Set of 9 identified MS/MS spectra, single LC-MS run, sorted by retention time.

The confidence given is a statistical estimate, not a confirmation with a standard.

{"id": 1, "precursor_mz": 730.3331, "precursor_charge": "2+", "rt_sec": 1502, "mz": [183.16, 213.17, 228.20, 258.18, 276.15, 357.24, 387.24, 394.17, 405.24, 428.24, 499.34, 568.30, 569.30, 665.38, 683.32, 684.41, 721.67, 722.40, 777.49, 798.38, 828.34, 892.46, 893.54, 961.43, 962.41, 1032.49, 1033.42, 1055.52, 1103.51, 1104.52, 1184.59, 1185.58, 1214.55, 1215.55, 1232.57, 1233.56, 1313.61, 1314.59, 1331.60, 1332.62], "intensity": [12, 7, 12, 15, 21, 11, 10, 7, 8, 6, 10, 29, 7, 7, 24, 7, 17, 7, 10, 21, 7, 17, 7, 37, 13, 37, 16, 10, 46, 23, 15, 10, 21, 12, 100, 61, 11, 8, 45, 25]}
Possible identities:
* KVEAAYDDYEEK (99%)
Molecular formula: C64H94N14O25
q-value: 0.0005
Fragment annotation: 1232.57 [y10]; 1233.56 [y10 13C]; 1103.51 [y9]; 1331.60 [y11]; 961.43 [y7]; 1032.49 [y8]; 568.30 [y4]; 1332.62 [y11 13C]; 683.32 [y5]; 1104.52 [y9 13C]; 798.38 [y6]; 276.15 [y2]; 1214.55 [y10-18]; 892.46 [b8]; 721.67 [parent-18(2+)]; 1033.42 [y8 13C]; 258.18 [y2-18]; 1184.59 [b10]; 962.41 [y7 13C]; 228.20 [b2]; 1313.61 [b11]; 357.24 [b3]; 387.24 [y3-18]; 777.49 [b7]; 1055.52 [b9]; 1185.58 [b10 13C]; 499.34 [b5]; 405.24 [y3]; 569.30 [y4 13C]; 893.54 [b8 13C]; 665.38 [y5-18]; 684.41 [y5 13C]; 428.24 [b4]

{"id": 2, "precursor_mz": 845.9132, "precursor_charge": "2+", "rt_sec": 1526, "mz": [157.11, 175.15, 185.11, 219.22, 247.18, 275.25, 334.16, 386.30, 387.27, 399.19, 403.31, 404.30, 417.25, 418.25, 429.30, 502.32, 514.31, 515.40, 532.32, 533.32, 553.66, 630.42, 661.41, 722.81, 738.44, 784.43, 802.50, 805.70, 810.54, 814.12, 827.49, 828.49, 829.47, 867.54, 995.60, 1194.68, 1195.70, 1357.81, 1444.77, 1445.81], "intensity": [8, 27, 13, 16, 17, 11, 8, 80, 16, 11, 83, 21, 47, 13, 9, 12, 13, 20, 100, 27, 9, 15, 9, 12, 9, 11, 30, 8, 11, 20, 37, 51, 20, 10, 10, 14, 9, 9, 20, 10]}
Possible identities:
* M(ox)VSYAQQEHVGAVGAK (90%)
Molecular formula: C72H115N21O24S
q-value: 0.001
Fragment annotation: 1444.77 [y14]; 247.18 [b2]; 219.22 [a2]; 1194.68 [y12]; 502.32 [y6]; 722.81 [y14(2+)]; 275.25 [y3]; 995.60 [y10]; 867.54 [y9]; 1445.81 [y14 13C]; 738.44 [y8]; 1357.81 [y13]; 1195.70 [y12 13C]; 334.16 [b3]

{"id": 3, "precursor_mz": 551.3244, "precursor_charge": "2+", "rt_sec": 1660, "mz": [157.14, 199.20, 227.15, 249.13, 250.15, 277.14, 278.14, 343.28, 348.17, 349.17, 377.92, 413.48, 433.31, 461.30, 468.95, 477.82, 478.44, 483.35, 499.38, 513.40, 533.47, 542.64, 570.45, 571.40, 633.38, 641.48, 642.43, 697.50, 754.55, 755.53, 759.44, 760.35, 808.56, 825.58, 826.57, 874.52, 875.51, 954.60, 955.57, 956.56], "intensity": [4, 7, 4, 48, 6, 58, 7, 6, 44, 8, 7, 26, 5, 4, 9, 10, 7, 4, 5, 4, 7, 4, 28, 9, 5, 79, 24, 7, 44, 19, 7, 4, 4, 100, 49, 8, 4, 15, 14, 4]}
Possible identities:
* FEALAARPVK (99%)
Molecular formula: C51H84N14O13
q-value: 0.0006
Fragment annotation: 825.58 [y8]; 641.48 [y6]; 277.14 [b2]; 826.57 [y8 13C]; 249.13 [a2]; 754.55 [y7]; 348.17 [b3]; 570.45 [y5]; 413.48 [y8(2+)]; 642.43 [y6 13C]; 755.53 [y7 13C]; 954.60 [y9]; 955.57 [b9]; 477.82 [y9(2+)]; 468.95 [y9-18(2+)]; 571.40 [y5 13C]; 759.44 [b7]; 377.92 [y7(2+)]; 343.28 [y3]; 433.31 [a4]; 499.38 [y4]; 461.30 [b4]; 808.56 [y8-17]; 956.56 [b9 13C]; 760.35 [b7 13C]

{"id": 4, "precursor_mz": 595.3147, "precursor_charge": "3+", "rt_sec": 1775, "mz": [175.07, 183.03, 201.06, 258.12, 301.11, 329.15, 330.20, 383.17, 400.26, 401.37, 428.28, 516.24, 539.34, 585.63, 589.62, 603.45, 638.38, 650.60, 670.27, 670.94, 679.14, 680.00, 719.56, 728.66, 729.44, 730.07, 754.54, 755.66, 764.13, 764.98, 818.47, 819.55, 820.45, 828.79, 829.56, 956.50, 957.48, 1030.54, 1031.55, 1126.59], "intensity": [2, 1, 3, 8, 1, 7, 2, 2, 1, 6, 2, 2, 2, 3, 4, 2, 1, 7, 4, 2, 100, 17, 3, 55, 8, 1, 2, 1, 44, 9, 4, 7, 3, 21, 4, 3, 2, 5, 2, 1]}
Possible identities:
* GAEAVGIRPDSQSDIIR (99%)
Molecular formula: C74H126N24O27
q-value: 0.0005
Fragment annotation: 679.14 [y12(2+)]; 728.66 [y13(2+)]; 764.13 [y14(2+)]; 828.79 [y15(2+)]; 258.12 [b3]; 819.55 [y15-18(2+)]; 650.60 [y11(2+)]; 329.15 [b4]; 401.37 [y3]; 1030.54 [y9]; 589.62 [parent-18(3+)]; 818.47 [y7]; 201.06 [y3(2+)]; 719.56 [y13-18(2+)]; 603.45 [y5]; 1031.55 [y9 13C]; 428.28 [b5]

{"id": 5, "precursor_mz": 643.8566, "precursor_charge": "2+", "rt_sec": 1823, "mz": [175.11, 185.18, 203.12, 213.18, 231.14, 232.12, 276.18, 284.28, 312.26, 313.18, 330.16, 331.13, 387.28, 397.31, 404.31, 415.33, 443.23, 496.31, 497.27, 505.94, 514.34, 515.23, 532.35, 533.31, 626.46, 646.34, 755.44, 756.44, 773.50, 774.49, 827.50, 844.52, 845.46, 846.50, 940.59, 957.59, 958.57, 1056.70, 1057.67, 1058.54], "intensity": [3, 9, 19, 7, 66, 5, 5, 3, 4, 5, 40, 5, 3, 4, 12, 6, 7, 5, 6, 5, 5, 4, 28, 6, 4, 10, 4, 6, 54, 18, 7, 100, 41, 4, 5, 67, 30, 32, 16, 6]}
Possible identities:
* TEVLAQIQQTR (99%)
Molecular formula: C54H95N17O19
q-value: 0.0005
Fragment annotation: 844.52 [y7]; 957.59 [y8]; 231.14 [b2]; 773.50 [y6]; 845.46 [y7 13C]; 330.16 [b3]; 1056.70 [y9]; 958.57 [y8 13C]; 532.35 [y4]; 203.12 [a2]; 774.49 [y6 13C]; 1057.67 [y9 13C]; 404.31 [y3]; 443.23 [b4]; 827.50 [y7-17]; 213.18 [b2-18]; 756.44 [y6-17]; 533.31 [y4 13C]; 415.33 [a4]; 276.18 [y2]; 940.59 [y8-17]; 496.31 [b5-18]; 313.18 [b3-17]; 312.26 [b3-18]; 175.11 [y1]

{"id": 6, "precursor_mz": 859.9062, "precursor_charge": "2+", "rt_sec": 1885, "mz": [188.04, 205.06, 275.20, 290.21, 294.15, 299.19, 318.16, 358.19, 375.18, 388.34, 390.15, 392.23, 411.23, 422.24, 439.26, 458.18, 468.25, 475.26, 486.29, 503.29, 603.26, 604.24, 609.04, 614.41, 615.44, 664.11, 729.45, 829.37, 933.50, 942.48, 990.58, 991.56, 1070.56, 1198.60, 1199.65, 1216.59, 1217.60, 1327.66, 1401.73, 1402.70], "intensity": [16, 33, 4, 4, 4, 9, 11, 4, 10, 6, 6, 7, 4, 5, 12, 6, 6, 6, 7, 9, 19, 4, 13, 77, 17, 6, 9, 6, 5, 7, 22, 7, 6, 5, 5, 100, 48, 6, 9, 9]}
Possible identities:
* GM(ox)IGQPEGGFDPELQK (99%)
Molecular formula: C74H115N19O26S
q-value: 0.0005
Fragment annotation: 1216.59 [y11]; 614.41 [y5]; 1217.60 [y11 13C]; 205.06 [b2]; 990.58 [y9]; 615.44 [y5 13C]; 609.04 [y11(2+)]; 318.16 [b3]; 375.18 [b4]; 1401.73 [y13]; 729.45 [y6 or b7]; 503.29 [b5]; 1402.70 [y13 13C]; 991.56 [y9 13C]; 486.29 [b5-17]; 475.26 [a5]; 388.34 [y3]; 1327.66 [y12-17]; 1198.60 [y11-18]; 933.50 [y8]; 275.20 [y2]; 358.19 [b4-17]; 290.21 [a3]

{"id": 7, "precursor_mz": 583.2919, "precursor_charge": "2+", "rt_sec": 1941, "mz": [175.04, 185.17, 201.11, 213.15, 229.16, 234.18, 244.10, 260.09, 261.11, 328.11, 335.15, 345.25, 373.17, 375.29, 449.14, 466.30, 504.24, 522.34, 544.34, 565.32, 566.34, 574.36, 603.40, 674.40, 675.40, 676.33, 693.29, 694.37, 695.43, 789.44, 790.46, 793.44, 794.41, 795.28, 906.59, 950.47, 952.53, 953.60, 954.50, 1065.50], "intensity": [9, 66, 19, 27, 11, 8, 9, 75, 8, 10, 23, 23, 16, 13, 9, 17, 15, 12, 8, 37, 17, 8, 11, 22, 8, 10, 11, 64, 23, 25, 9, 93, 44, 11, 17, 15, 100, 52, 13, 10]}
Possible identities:
* SGDIVEVMTSK (99%)
Molecular formula: C48H84N12O19S
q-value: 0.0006
Fragment annotation: 793.44 [y7]; 260.09 [b3]; 694.37 [y6]; 794.41 [y7 13C]; 565.32 [y5]; 335.15 [y3]; 345.25 [a4]; 695.43 [y6 13C]; 906.59 [y8]; 466.30 [y4]; 566.34 [y5 13C]; 373.17 [b4]; 676.33 [y6-18]; 449.14 [y4-17]; 574.36 [parent-18(2+)]; 234.18 [y2]

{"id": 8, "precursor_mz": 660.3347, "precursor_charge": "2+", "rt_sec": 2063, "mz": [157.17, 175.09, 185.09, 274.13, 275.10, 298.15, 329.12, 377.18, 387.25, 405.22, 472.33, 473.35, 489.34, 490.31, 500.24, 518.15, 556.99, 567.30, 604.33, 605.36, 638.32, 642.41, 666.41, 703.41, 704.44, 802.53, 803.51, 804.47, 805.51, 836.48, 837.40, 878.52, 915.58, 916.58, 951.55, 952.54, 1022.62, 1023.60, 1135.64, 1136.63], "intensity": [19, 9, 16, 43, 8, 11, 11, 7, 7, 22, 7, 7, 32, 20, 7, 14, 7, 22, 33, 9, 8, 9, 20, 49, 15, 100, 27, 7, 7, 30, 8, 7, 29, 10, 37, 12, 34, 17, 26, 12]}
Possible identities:
* TGDMIVVDGLSGR (99%)
Molecular formula: C54H94N16O20S
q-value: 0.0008
Fragment annotation: 802.53 [y8]; 703.41 [y7]; 274.13 [b3]; 604.33 [y6]; 489.34 [y5]; 915.58 [y9]; 803.51 [y8 13C]; 405.22 [b4]; 157.17 [y1-18]; 704.44 [y7 13C]; 518.15 [b5]; 916.58 [y9 13C]; 175.09 [y1]; 605.36 [y6 13C]; 500.24 [b5-18]; 387.25 [b4-18]; 377.18 [a4]; 472.33 [y5-17]

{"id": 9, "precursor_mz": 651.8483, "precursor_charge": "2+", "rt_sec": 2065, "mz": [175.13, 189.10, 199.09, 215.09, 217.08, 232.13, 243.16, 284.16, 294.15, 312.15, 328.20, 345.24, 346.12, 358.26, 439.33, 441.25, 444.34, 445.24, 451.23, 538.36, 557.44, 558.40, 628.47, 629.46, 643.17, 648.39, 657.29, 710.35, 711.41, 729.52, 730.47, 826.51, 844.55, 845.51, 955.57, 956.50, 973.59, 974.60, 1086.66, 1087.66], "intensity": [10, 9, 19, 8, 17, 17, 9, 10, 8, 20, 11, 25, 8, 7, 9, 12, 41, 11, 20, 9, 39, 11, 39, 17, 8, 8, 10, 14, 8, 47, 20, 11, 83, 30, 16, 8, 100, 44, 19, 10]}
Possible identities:
* ESIEDTAIVLGR (99%)
Molecular formula: C55H95N15O21
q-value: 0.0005
Fragment annotation: 973.59 [y9]; 844.55 [y8]; 729.52 [y7]; 974.60 [y9 13C]; 444.34 [y4]; 557.44 [y5]; 628.47 [y6]; 845.51 [y8 13C]; 345.24 [y3]; 312.15 [b3-18]; 730.47 [y7 13C]; 199.09 [b2-18]; 1086.66 [y10]; 217.08 [b2]; 629.46 [y6 13C]; 232.13 [y2]; 955.57 [y9-18]; 441.25 [b4-18]; 328.20 [y3-17]; 558.40 [y5 13C]; 445.24 [y4 13C]; 826.51 [y8-18]; 1087.66 [y10 13C]; 175.13 [y1]; 657.29 [b6-18]; 189.10 [a2]; 215.09 [y2-17]; 643.17 [parent-18(2+)]

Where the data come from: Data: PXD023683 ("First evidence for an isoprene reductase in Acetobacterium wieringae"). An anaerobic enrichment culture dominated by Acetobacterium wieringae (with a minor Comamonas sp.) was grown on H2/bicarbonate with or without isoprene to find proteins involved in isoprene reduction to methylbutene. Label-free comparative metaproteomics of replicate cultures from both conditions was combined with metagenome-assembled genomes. Sample conditions: organism: enrichment culture (Acetobacterium wieringae and Comamonas sp.); material: cells; medium: H2/bicarbonate minimal medium; treatment: isoprene; time: 10 days. Digestion: trypsin. Recorded with HCD fragmentation (instrument: Orbitrap Fusion Lumos). Fragment masses are of low resolution, good to about 0.5 m/z.